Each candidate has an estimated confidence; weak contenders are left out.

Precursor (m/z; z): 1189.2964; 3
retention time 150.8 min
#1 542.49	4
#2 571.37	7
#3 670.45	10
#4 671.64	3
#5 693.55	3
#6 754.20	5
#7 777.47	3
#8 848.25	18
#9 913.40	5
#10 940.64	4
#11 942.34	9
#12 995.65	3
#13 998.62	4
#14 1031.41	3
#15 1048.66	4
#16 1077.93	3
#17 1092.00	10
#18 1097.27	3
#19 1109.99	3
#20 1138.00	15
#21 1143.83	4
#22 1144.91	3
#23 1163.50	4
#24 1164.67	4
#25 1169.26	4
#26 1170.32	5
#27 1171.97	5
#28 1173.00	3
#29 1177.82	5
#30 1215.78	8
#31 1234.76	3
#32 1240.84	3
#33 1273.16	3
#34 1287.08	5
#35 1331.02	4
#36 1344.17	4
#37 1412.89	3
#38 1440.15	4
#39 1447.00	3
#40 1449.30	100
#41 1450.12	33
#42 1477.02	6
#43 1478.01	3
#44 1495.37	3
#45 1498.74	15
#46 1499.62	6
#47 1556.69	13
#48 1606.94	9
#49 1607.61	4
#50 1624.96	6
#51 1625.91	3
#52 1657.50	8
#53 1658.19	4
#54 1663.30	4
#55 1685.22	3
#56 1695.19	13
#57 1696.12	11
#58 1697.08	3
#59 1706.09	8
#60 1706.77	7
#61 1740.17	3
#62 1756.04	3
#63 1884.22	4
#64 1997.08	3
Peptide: (+57.02)-VPTTDVPLDLYLSVLGMPGQTAYHGLLDIGQPK
Match probability: 30%
Also possible: VPTTD(+57.02)VPLDLYLSVLGMPGQTAYHGLLDIGQPK (5%)
Observed mass: 3564.867 Da
What each peak is for the first candidate:
- y5, 542.49
- b5, 571.37
- b6, 670.45
- b6 M+1, 671.64
- y16++, 848.25
- y9, 940.64
- y18++, 942.34
- b9, 995.65
- y19++, 998.62
- y21++, 1092.00
- y11, 1240.84
- y13, 1412.89
- y28++, 1498.74
- y16, 1695.19
- y16 M+1, 1696.12

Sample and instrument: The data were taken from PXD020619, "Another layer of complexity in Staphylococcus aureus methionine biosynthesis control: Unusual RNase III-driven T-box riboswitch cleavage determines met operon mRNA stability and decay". Origin (species): Staphylococcus aureus subsp. aureus str. Newman. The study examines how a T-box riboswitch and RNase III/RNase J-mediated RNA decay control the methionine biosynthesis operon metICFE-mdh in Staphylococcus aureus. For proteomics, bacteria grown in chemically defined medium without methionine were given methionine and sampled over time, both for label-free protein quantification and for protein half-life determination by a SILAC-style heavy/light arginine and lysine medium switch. Conditions of this sample: strain: Newman; material: cells; medium: chemically defined medium without methionine; treatment: methionine addition after methionine deprivation; dose: 10 mM methionine; time: 60 min after methionine addition; method: Orbitrap Elite, label-free. Protein digestion was performed with trypsin. MS2 fragmentation method: CID. Fragment m/z values are accurate only to about 0.5.